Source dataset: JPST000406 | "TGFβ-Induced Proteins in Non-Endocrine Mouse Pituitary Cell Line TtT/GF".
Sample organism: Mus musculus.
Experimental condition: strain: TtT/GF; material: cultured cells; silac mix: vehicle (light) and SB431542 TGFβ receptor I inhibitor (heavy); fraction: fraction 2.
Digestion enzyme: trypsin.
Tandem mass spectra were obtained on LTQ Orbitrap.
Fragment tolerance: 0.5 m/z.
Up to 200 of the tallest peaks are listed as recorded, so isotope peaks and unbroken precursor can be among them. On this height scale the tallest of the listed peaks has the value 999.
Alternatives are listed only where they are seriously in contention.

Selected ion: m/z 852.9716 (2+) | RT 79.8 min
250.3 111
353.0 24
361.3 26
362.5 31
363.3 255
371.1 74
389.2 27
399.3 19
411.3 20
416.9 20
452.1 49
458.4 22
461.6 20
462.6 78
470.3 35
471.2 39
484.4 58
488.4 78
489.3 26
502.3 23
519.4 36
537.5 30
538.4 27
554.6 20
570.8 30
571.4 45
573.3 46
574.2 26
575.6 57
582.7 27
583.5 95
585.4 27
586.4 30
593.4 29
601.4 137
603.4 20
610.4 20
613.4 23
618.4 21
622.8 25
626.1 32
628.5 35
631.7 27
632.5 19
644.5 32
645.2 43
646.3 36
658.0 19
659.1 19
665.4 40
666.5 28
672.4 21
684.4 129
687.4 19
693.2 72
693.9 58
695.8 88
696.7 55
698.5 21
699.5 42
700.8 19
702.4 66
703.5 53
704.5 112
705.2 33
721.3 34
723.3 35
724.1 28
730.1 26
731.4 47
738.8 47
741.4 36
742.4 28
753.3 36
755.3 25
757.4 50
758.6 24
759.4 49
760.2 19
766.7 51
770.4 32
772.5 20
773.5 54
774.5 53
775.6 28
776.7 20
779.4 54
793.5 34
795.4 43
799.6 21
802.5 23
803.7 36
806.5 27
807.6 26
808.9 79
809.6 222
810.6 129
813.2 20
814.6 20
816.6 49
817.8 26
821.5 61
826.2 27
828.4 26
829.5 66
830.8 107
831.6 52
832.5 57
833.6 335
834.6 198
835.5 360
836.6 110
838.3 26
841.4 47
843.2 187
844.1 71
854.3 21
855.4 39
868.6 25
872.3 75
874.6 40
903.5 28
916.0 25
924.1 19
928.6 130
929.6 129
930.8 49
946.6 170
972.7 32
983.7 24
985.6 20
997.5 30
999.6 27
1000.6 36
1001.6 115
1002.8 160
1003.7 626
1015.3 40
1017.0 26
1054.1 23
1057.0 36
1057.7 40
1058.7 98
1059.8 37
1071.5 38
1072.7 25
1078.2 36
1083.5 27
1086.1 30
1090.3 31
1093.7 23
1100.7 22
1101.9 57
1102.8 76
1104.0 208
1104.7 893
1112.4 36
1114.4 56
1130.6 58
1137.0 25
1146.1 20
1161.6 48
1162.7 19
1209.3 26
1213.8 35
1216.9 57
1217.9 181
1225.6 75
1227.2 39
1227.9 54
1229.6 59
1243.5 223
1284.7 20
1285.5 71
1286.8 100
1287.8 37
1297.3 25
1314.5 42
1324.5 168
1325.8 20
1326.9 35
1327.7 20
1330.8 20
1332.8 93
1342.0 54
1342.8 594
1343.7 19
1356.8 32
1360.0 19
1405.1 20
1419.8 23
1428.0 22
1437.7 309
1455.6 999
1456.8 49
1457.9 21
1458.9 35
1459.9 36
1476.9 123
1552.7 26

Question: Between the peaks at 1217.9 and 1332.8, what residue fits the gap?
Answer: Gap: 114.9 | Match: aspartate (D) | Residue mass: 115.0

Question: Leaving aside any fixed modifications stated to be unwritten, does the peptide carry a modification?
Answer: Yes. Modification list: a heavy SILAC label on K16.

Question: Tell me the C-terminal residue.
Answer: K, that is, lysine.

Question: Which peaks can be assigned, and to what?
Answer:
mz,ion
250.3,y2 +PK[Label:13C(6)]
363.3,y3 +I
575.6,y5 +IV
704.5,y6 +E
833.6,y7 +E
946.6,y8 +I
1003.7,y9 +G
1104.7,y10 +T
1217.9,y11 +I
1332.8,y12 +D
1476.9,y14 +GS
601.4,b6
702.4,b7 +T
759.4,b8 +G
1001.6,b10 +IE
1130.6,b11 +E
1342.8,b13 +IV
1455.6,b14 +I
928.6,y8-H2O
985.6,y9-H2O
1459.9,y14-NH3
470.3,b5-H2O
583.5,b6-H2O
684.4,b7-H2O
741.4,b8-H2O
1225.6,b12-H2O
573.3,a6
834.6,y7 iso1
1343.7,b13 iso1
1456.8,b14 iso1

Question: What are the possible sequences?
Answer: VEGSDITGIEEIVIPK[Label:13C(6)] (0.99)